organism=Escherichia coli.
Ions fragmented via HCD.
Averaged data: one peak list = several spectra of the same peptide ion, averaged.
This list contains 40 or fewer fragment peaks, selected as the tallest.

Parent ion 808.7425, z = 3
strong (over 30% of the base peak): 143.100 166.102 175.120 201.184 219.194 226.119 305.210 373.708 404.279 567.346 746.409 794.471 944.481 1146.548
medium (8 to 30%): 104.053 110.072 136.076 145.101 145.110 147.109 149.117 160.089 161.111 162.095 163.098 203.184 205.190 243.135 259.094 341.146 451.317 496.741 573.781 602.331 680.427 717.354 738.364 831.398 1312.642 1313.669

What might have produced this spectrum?
(+304.21)-VYLNPQDC(+57.02)SVINDEALNR
Confidence: firm
Next best: -

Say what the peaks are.
175.12 y1 +R, 602.33 y5, 717.35 y6 +D, 831.40 y7 +N, 944.48 y8 +I, 404.28 b1 +(+304.21)-V, 567.35 b2 +Y, 680.43 b3 +L, 794.47 b4 +N, 341.15 internal PQD, 136.08 immonium Y, 305.21 whole tag

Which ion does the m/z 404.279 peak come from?
That peak, m/z 404.279, is b1: the first residue (V), charge 1+.

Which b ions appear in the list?
b1, b2, b3 and b4.

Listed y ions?
y1, y5, y6, y7 and y8.

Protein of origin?
Putative glucose-6-phosphate 1-epimerase (yeaD, P39173), residues 210 to 227.